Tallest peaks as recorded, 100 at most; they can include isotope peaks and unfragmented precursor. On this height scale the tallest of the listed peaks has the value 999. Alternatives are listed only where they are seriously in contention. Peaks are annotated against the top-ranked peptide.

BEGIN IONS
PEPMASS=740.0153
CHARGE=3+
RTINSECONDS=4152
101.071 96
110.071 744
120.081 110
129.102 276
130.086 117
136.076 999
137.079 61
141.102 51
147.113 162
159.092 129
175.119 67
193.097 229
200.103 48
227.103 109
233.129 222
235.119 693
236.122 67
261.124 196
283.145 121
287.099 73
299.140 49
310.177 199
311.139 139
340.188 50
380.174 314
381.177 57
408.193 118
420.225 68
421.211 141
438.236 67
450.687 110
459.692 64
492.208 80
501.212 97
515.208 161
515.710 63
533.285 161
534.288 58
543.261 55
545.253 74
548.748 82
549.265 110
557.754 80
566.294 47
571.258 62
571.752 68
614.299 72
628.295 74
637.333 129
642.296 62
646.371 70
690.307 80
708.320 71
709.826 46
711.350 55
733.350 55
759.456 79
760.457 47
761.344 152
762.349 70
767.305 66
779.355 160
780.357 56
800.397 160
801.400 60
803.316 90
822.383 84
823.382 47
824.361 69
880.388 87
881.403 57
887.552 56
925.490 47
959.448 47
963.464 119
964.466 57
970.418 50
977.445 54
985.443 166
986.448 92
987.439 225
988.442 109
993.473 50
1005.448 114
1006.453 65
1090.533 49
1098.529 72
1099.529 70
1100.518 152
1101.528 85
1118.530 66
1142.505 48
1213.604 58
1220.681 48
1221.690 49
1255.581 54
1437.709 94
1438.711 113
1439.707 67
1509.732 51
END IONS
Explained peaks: 147.113 is y1; 310.177 is y2; 438.236 is y3; 566.294 is y4; 637.333 is y5; 800.397 is y6; 963.464 is y7; 235.119 is b2; 545.253 is b4; 708.320 is b5; 779.355 is b6; 515.208 is b8²⁺; 1142.505 is b9; 571.752 is b9²⁺; 1255.581 is b10; 628.295 is b10²⁺; 709.826 is b11²⁺; 129.102 is y1-H2O; 130.086 is y1-NH3; 420.225 is y3-H2O; 421.211 is y3-NH3; 549.265 is y4-NH3; 711.350 is y11-H2O²⁺; 380.174 is b3-H2O; 690.307 is b5-H2O; 761.344 is b6-H2O; 200.103 is AQ internal; 233.129 is PY-CO internal; 261.124 is PY internal; 283.145 is YF-CO internal; 311.139 is YF internal; 408.193 is PYF internal; 571.258 is PYFY internal; 642.296 is PYFYA internal; 101.071 is imm. Q; 110.071 is imm. H; 120.081 is imm. F; 136.076 is imm. Y; 137.079 is imm. Y+i; 236.122 is b2+i; 381.177 is b3-H2O+i; 515.710 is b8²⁺+i; 762.349 is b6-H2O+i; 780.357 is b6+i; 801.400 is y6+i; 964.466 is y7+i
Possible identities:
1. HPYFYAPELLYYAQQYK with an aluminium ion in place of three protons (+23.958 Da) (unlocalised) | 90%
Source protein: Albumin (ALB, A0A6J2DJK1)
Residues: 170-186
Species: Zalophus californianus

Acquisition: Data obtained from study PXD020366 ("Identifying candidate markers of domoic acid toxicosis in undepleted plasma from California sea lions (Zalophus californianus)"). The specimen is from Zalophus californianus. Conditions of this sample: material: plasma, undepleted. Cleavage enzyme: trypsin. Tandem mass spectra were obtained on Orbitrap Fusion Lumos.